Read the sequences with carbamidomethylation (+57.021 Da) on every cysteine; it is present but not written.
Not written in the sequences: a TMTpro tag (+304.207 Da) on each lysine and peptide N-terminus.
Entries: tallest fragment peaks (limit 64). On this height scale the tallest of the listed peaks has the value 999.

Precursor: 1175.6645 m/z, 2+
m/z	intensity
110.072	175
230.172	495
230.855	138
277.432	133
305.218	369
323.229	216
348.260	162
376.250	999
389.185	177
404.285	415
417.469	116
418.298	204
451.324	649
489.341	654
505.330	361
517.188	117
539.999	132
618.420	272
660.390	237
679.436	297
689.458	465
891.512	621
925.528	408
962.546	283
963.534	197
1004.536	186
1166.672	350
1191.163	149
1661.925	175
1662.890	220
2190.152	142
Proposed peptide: ALPSSEDLASLAPDLDK
Certainty: very likely, 90%
Molecular formula: C91[13C]14H174N20[15N]4O35 | Calculated mass: 2349.2925 Da | Precursor mass error: +9.4 ppm | Matched intensity: 48% | Precursor neutral mass: 2349.314 Da | Stretches of unproven order: P3-D7, L8-L11, P13-D14, L15-D16
Interpreted peaks:
110.072	175	?
230.172	495	?
230.855	138	?
277.432	133	?
305.218	369	cleaved tag
323.229	216	?
348.260	162	a1
376.250	999	b1
389.185	177	?
404.285	415	?
417.469	116	?
418.298	204	?
451.324	649	y1
489.341	654	b2
505.330	361	?
517.188	117	?
539.999	132	?
618.420	272	?
660.390	237	?
679.436	297	y3
689.458	465	?
891.512	621	y5
925.528	408	?
962.546	283	y6
963.534	197	?
1004.536	186	b7
1166.672	350	p-18^2+
1191.163	149	?
1661.925	175	?
1662.890	220	?
2190.152	142	?

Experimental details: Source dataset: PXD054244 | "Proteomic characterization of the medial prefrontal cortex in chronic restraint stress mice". Derived from Mus musculus. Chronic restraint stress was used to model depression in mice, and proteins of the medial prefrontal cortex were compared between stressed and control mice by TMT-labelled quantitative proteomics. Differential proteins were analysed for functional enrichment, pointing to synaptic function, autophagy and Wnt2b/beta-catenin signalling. enzyme=trypsin. The data come from Orbitrap Fusion Lumos.